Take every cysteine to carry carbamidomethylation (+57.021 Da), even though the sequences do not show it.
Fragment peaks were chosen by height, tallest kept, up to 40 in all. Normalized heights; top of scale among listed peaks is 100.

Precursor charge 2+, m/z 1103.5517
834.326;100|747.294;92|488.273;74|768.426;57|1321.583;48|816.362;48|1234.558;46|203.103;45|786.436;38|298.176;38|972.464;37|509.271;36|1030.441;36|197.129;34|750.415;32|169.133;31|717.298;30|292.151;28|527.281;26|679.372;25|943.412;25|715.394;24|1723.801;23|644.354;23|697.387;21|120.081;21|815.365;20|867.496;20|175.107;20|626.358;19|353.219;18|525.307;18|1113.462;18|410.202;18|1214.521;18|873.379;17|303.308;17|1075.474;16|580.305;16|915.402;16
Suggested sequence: TGSVSIVAAVSPAGGDFSDPVTTA
Certainty: 0.90
Mods: none
Explained intensity: 37%
Cleavages seen: 7 of 23
Neutral mass: 2205.089 Da
Assignments: y5+ 488.273, b9-H2O+ 768.426, y14+ 1321.583, y13+ 1234.558, b9+ 786.436, int(PVT) 298.176, y3+ 292.151, b6-H2O+ 527.281, b8+ 715.394, b7+ 644.354, b8-H2O+ 697.387, imm F 120.081, b10-H2O+ 867.496, b7-H2O+ 626.358

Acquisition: The proteins had been digested by trypsin. Fragmentation was carried out by HCD.